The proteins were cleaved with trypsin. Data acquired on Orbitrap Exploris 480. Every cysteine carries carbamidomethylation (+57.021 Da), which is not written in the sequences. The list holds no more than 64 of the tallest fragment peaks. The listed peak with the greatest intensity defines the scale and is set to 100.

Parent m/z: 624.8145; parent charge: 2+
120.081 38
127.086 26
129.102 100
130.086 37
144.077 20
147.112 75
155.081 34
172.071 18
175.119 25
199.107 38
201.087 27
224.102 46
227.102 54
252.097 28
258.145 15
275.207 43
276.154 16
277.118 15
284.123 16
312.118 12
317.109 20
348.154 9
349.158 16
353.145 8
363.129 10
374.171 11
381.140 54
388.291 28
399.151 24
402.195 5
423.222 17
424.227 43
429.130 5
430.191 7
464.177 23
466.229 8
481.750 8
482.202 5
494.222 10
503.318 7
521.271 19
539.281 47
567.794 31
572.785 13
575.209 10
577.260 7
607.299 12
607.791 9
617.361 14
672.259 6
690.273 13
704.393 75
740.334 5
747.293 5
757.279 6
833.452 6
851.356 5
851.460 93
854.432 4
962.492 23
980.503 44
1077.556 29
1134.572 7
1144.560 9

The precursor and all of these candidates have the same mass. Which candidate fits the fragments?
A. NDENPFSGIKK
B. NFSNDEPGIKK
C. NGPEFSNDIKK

NGPEFSNDIKK, candidate C.

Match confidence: 99%
Explained peaks:
- Imm-F, 120.081
- internal GP-28, 127.086
- y(1)-18, 129.102
- y(1)-17, 130.086
- a(2), 144.077
- y(1), 147.112
- internal GP, 155.081
- b(2), 172.071
- internal PE-28, 199.107
- internal PE, 227.102
- b(3)-17, 252.097
- y(2), 275.207
- internal EF, 277.118
- internal GPE, 284.123
- internal SND, 317.109
- internal PEF, 374.171
- b(4)-17, 381.140
- y(3), 388.291
- internal SNDI, 430.191
- internal FSND, 464.177
- y(8)-18^2, 481.750
- y(4), 503.318
- y(9)^2, 539.281
- y(10)^2, 567.794
- y(5), 617.361
- internal PEFSND, 690.273
- y(6), 704.393
- y(7)-18, 833.452
- y(7), 851.460
- y(8)-18, 962.492
- y(8), 980.503
- y(9), 1077.556
- y(10), 1134.572